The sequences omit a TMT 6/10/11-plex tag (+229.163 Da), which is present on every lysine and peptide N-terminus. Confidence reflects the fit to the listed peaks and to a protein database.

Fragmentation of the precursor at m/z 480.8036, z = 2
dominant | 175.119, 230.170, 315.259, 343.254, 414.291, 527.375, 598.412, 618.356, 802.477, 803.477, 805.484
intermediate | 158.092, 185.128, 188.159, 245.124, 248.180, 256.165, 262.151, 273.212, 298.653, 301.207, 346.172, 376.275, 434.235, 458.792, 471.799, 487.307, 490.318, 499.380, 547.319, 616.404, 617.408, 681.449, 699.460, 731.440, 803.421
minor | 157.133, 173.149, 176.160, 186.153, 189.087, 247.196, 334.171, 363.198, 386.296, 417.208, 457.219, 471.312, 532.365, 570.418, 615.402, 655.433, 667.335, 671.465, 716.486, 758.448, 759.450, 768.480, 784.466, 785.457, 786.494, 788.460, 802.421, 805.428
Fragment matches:
internal AL-28: 157.133
y1-17: 158.092
y1: 175.119
internal AL: 185.128
internal TS: 189.087
whole tag: 230.170
y2-17: 245.124
internal ALA: 256.165
y2: 262.151
a1: 315.259
b1: 343.254
y3-17: 346.172
y3: 363.198
a2: 386.296
b2: 414.291
y4-17: 417.208
y4: 434.235
prec-18(2+): 471.799
a3: 499.380
b3: 527.375
y5: 547.319
a4: 570.418
b4: 598.412
y6: 618.356
a5: 671.465
b5-18: 681.449
b5: 699.460
b6-18: 768.480
b6: 786.494
Match: IALATSR, very high
Chemical formula: C39[13C]4H78N11[15N]O12
Theoretical neutral mass: 959.5967 Da
Precursor error: -4.2 ppm
Matched intensity: 61%
Backbone bonds with an ion: 6 of 6
Source protein: Lethal(2) giant larvae protein (l(2)gl, P08111)
Observed mass: 959.593 Da

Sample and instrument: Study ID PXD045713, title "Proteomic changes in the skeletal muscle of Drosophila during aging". Organism(s): Drosophila melanogaster. Experimental condition: run type: fraction series; strain: w1118; material: thorax (skeletal muscle), male; mixed conditions: age 1 week and 8 weeks; fraction: 6. Proteins were cut into peptides with trypsin. Note that the data were acquired on Orbitrap Fusion with HCD fragmentation.